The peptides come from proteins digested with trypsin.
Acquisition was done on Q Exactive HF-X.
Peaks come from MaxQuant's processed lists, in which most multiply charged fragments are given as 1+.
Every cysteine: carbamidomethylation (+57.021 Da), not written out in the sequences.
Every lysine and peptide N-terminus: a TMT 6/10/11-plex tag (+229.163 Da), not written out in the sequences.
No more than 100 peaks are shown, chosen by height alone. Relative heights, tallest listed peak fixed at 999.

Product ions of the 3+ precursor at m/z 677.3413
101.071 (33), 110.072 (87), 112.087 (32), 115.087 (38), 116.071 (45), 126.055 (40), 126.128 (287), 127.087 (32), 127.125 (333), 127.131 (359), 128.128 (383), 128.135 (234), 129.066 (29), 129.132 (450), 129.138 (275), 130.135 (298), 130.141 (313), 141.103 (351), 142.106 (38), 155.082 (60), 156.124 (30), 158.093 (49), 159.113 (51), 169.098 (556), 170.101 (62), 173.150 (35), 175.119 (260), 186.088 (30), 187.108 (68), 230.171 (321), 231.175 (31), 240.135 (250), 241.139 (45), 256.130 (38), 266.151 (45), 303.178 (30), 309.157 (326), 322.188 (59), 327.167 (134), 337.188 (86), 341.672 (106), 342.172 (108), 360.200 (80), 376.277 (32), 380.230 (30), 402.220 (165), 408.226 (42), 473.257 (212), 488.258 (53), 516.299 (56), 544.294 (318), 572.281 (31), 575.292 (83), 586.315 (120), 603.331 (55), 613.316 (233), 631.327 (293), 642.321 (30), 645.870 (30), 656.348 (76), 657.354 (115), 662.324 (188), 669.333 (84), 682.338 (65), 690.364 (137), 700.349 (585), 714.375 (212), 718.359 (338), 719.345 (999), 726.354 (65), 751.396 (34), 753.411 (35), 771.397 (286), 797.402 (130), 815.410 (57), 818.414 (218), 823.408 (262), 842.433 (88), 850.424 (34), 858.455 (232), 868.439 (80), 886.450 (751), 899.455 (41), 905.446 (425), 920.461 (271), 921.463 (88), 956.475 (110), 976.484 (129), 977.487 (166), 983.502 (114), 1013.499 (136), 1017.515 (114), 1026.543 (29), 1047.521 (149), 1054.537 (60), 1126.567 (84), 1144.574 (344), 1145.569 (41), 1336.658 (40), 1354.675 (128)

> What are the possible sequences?
1. GDAASSPAPAASVGSSQGGAR [0.99]

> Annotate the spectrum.
175.119 [y1], 303.178 [y3], 360.200 [y4], 488.258 [y5], 575.292 [y6], 662.324 [y7], 719.345 [y8], 818.414 [y9], 905.446 [y10], 976.484 [y11], 1047.521 [y12], 1144.574 [y13], 700.349 [y16²⁺], 402.220 [b2], 473.257 [b3], 544.294 [b4], 631.327 [b5], 718.359 [b6], 815.410 [b7], 886.450 [b8], 983.502 [b9], 1054.537 [b10], 158.093 [y1-NH3], 1126.567 [y13-H2O], 613.316 [b5-H2O], 797.402 [b7-H2O], 868.439 [b8-H2O], 516.299 [a4], 603.331 [a5], 690.364 [a6], 858.455 [a8], 1026.543 [a10], 129.066 [internal GA], 141.103 [internal PA-CO], 159.113 [internal SV-CO], 169.098 [internal PA], 186.088 [internal QG], 187.108 [internal SV], 240.135 [internal APA], 256.130 [internal SPA], 266.151 [internal PAP], 327.167 [internal PAAS], 337.188 [internal PAPA], 408.226 [internal PAPAA], 101.071 [immonium Q], 112.087 [immonium R-NH3], 230.171 [cleaved tag], 126.128 [tag reporter], 127.125 [tag reporter], 127.131 [tag reporter], 128.128 [tag reporter], 128.135 [tag reporter], 129.132 [tag reporter], 129.138 [tag reporter], 130.135 [tag reporter], 130.141 [tag reporter], 142.106 [internal PA-CO iso1], 170.101 [internal PA iso1], 231.175 [cleaved tag iso1], 241.139 [internal APA iso1], 1145.569 [y13 iso1]

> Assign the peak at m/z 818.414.
It is y9 at m/z 818.414: the last 9 residues (VGSSQGGAR), charge 1+.

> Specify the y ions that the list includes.
y1, y3, y4, y5, y6, y7, y8, y9, y10, y11, y12, y13 and y16.

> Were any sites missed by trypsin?
Missed sites: 0.

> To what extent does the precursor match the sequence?
Taking 677.3415 as the calculated m/z, the error equals -0.3 ppm.